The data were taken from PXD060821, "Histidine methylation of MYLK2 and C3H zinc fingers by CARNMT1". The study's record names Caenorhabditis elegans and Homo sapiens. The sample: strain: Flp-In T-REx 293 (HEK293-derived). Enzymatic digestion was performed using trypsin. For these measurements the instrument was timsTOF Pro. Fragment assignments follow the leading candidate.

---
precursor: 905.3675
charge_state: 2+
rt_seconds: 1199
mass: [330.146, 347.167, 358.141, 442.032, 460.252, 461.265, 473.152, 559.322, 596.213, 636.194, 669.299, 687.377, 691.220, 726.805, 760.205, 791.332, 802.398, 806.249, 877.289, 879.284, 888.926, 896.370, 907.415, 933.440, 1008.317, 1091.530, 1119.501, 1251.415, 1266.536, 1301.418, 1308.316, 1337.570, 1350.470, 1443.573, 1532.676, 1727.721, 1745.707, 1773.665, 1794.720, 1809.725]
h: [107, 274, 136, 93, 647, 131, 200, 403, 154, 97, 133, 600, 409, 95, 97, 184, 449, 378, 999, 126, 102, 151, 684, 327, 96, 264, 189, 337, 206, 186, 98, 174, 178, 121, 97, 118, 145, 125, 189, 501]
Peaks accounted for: 347.167 y3; 460.252 y4; 559.322 y5; 687.377 y7; 802.398 y8; 933.440 y9; 1119.501 y11; 1266.536 y12; 1337.570 y13; 669.299 y13 2+; 726.805 y14 2+; 791.332 y15 2+; 473.152 b4; 691.220 b6; 806.249 b7; 877.289 b8; 1008.317 b9; 1251.415 b12; 1350.470 b13; 330.146 y3-NH3; 896.370 prec-H2O 2+; 1809.725 prec
Peptide: [+42.0106]-DAEDAM[+15.9949]DAMDGAVLDGR
Estimated confidence: 0.80
Measured neutral mass: 1808.720 Da